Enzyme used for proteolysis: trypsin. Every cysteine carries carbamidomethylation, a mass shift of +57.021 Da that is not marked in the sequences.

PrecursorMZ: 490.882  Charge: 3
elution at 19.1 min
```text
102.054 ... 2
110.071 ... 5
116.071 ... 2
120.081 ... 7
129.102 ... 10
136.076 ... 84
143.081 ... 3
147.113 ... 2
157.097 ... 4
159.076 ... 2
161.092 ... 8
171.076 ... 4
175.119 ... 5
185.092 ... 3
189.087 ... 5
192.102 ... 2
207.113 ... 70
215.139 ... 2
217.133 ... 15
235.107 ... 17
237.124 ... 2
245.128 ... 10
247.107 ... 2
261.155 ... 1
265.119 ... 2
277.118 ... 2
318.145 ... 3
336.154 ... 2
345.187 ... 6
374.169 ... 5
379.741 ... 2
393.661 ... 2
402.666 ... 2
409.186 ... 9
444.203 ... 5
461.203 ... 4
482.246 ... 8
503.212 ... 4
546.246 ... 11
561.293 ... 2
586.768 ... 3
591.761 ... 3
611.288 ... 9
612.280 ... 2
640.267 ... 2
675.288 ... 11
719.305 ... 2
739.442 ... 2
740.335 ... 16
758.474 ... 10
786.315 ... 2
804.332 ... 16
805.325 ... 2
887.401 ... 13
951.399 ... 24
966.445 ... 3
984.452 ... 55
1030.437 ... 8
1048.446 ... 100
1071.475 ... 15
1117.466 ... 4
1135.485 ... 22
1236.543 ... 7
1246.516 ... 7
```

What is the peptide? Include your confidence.
AYTSPFEEHSM(ox)R
Confidence: almost certain, 99%

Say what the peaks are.
imm. E = 102.054 | imm. H = 110.071 | imm. F = 120.081 | imm. Y = 136.076 | int(SP-CO) = 157.097 | int(TS-CO) = 161.092 | int(TS-H2O) = 171.076 | y1 = 175.119 | int(SP) = 185.092 | int(TS) = 189.087 | a2 = 207.113 | int(PF-CO) = 217.133 | b2 = 235.107 | int(YT-CO) = 237.124 | int(PF) = 245.128 | int(YT-H2O) = 247.107 | int(YT) = 265.119 | int(FE) = 277.118 | b3-H2O = 318.145 | b3 = 336.154 | y3-CH4SO = 345.187 | int(PFE) = 374.169 | y6-H2O^2 = 393.661 | y6^2 = 402.666 | y3 = 409.186 | int(SPFE) = 461.203 | y4-CH4SO = 482.246 | int(PFEE) = 503.212 | y4 = 546.246 | y5-CH4SO = 611.288 | y5 = 675.288 | y6-CH4SO = 740.335 | y6-H2O = 786.315 | y6 = 804.332 | y7-CH4SO = 887.401 | y7 = 951.399 | y8-CH4SO = 984.452 | y8-H2O = 1030.437 | y8 = 1048.446 | y9-H2O = 1117.466 | y9 = 1135.485 | y10 = 1236.543

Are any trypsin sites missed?
None were missed.